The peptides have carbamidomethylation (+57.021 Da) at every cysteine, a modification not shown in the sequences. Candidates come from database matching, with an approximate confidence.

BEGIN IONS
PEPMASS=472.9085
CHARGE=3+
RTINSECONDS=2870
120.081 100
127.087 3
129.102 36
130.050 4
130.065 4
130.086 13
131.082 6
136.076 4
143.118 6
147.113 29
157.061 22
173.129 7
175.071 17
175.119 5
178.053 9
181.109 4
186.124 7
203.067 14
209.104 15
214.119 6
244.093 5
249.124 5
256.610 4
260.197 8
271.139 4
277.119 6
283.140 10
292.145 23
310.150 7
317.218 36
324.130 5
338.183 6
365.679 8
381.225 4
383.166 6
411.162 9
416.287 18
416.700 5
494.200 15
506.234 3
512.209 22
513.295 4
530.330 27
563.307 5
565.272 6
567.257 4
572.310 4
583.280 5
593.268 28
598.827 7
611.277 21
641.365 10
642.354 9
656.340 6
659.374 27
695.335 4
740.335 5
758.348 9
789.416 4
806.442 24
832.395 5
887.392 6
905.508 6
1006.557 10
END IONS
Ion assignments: 147.11: y_1; 260.20: y_2; 317.22: y_3; 416.29: y_4; 530.33: y_5; 659.37: y_6; 806.44: y_7; 905.51: y_8; 1006.56: y_9; 572.31: y_10 2+; 203.07: b_2; 411.16: b_4; 512.21: b_5; 256.61: b_5 2+; 611.28: b_6; 758.35: b_7; 887.39: b_8; 129.10: y_1-H2O; 130.09: y_1-NH3; 789.42: y_7-NH3; 563.31: y_10-H2O 2+; 598.83: y_11-H2O 2+; 656.34: y_12-H2O 2+; 494.20: b_5-H2O; 593.27: b_6-H2O; 740.34: b_7-H2O; 175.07: a_2; 383.17: a_4; 583.28: a_6; 181.11: int(AH-CO); 186.12: int(NV-CO); 209.10: int(AH); 214.12: int(NV); 244.09: int(Q[+0.9840]N); 249.12: int(FQ[+0.9840]-CO); 271.14: int(NVG); 277.12: int(FQ[+0.9840]); 310.15: int(AHT); 324.13: int(DAH); 338.18: int(HTV); 120.08: imm(F)
Best match: SDAHTVFQ[+0.9840]NVGLK (0.99)
Modified residues: deamidation on Q8 | Chemical formula: C62H97N17O21 | Theoretical neutral mass: 1415.7045 Da | Intensity explained: 78% | Protein match: Alpha-2-macroglobulin (LOC127362165, A0A8P4G730) | Residues: 670-682 | Organism: Dicentrarchus labrax

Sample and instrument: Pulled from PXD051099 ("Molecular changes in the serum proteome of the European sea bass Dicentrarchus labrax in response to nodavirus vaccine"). The biological material was derived from Dicentrarchus labrax. Cleavage enzyme: trypsin. Source instrument: Orbitrap Exploris 480.